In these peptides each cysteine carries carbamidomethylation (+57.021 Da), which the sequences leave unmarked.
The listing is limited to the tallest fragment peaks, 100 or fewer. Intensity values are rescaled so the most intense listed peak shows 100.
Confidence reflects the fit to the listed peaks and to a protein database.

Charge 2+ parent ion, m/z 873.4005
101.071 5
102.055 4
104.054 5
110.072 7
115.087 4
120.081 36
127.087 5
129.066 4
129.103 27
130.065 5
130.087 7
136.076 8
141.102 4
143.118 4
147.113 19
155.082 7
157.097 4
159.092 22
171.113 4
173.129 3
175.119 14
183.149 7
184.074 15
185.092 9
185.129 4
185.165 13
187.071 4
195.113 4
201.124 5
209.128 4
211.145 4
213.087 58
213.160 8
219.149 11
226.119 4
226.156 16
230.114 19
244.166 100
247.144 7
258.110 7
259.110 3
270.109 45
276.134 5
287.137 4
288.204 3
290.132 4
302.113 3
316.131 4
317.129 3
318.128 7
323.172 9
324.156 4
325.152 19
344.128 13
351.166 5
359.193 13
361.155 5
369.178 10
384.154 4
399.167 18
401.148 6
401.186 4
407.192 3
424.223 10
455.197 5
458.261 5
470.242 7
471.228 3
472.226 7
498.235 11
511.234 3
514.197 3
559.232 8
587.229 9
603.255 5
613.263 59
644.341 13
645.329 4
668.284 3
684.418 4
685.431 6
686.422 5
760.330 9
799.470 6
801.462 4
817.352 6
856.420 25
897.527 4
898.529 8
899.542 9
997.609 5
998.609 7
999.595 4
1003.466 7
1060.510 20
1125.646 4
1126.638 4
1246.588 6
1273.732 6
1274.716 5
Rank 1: VGPDMWGFPDWVDPK (99%)
Calculated mass: 1744.7919 Da
Cleavages seen: 10 of 14
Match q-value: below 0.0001
Protein match: Alpha-1,2-mannosyltransferase Kre5 (NCU05680, Q7SAY4)
Taxon: Neurospora crassa
Measured neutral mass: 1744.786 Da
Order not fixed by the main ion series: V1-G2, P3-D4, G7-F8, P9-D10
Ion assignments: M immonium (104.054) | F immonium (120.081) | a2 (129.103) | y1-17 (130.087) | y1 (147.113) | b2 (157.097) | W immonium (159.092) | a3 (226.156) | y2 (244.166) | int. GPD (270.109) | int. PDM (344.128) | b4-18 (351.166) | y3 (359.193) | b4 (369.178) | int. PDW (399.167) | int. GPDM (401.148) | y4 (458.261) | int. PDWV (498.235) | int. PDMWG (587.229) | int. PDWVD (613.263) | y5 (644.341) | b6-18 (668.284) | y7 (856.420) | y9 (1060.510) | y10 (1246.588)

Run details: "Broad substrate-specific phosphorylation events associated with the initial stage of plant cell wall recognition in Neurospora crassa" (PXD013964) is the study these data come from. Species of origin: Neurospora crassa. Experimental condition: strain: FGSC 2489; genotype: wild type; medium: Vogel's salts, pre-grown on 2% sucrose; treatment: D-galacturonic acid + L-rhamnose; dose: 1 mM each; time: 2 minute. Enzyme: trypsin. The instrument in this experiment was Q Exactive.